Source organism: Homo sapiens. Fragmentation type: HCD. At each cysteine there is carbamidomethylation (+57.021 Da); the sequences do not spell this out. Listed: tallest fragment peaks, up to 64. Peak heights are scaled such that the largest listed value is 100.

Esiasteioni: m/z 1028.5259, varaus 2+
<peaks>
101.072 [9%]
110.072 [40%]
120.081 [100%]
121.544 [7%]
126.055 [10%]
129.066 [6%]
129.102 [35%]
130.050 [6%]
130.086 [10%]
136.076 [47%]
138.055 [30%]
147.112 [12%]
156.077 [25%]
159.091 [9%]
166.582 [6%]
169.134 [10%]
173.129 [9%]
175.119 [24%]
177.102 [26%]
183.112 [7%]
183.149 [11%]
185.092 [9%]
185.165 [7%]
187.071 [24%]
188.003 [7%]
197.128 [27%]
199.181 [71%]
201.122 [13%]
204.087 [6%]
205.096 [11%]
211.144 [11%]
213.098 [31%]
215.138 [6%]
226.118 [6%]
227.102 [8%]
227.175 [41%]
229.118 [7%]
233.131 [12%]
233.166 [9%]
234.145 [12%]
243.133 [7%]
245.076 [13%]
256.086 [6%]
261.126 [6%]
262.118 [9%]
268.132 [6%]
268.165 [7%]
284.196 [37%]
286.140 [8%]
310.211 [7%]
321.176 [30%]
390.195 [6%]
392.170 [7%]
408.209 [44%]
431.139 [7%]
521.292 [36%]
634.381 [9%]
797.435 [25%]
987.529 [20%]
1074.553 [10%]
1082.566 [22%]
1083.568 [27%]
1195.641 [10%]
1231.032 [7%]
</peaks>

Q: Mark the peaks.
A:
immonium F	120.08
y1-H2O	129.10
y1-NH3	130.09
immonium Y	136.08
y1	147.11
int. LS-CO	173.13
int. GF-CO	177.10
int. LS-H2O	183.11
int. GE	187.07
a2	199.18
int. LS	201.12
int. GF	205.10
int. EL-CO	215.14
b2	227.18
int. EV	229.12
y2	234.15
int. EL	243.13
int. ED	245.08
int. GFG	262.12
b3	284.20
int. GEV	286.14
y3	321.18
y4-H2O	390.20
y4	408.21
int. GEDE	431.14
y5	521.29
y6	634.38
y7	797.44
y10	1082.57
y10 iso1	1083.57
y11	1195.64

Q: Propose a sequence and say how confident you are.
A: ILGFGEDELGEVYILSSSK, 99%

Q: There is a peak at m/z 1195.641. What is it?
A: m/z 1195.641 is assigned as y11, that is, the last 11 residues (LGEVYILSSSK), charge 1+.